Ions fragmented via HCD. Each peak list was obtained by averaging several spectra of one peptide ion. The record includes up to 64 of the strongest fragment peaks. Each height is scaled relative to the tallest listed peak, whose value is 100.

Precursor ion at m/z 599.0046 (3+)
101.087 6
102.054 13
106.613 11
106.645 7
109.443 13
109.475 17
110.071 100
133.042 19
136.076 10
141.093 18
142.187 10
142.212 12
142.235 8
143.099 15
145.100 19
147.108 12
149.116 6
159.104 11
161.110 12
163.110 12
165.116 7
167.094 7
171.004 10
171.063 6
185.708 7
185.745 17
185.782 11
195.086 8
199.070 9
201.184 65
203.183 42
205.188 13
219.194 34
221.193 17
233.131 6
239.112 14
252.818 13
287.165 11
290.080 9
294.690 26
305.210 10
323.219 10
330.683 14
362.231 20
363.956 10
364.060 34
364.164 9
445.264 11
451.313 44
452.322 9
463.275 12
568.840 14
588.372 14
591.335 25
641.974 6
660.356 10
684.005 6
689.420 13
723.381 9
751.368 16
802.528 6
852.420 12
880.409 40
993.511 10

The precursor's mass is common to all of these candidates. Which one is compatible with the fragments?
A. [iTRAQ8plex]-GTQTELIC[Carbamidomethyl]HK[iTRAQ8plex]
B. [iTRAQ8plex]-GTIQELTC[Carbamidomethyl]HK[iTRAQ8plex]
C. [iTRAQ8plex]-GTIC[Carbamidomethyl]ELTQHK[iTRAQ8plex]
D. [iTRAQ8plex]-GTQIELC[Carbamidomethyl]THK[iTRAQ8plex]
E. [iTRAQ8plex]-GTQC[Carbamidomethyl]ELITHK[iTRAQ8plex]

E, sequence [iTRAQ8plex]-GTQC[Carbamidomethyl]ELITHK[iTRAQ8plex].

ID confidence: 99%
Peaks accounted for:
* 102.054 = imm E
* 110.071 = imm H
* 133.042 = imm C(cam)
* 294.690 = y2^2+
* 305.210 = cleaved tag
* 362.231 = b1
* 445.264 = b2-H2O
* 451.313 = y1
* 452.322 = y1 13C
* 463.275 = b2
* 588.372 = y2
* 591.335 = b3
* 689.420 = y3
* 723.381 = a4
* 751.368 = b4
* 852.420 = a5
* 880.409 = b5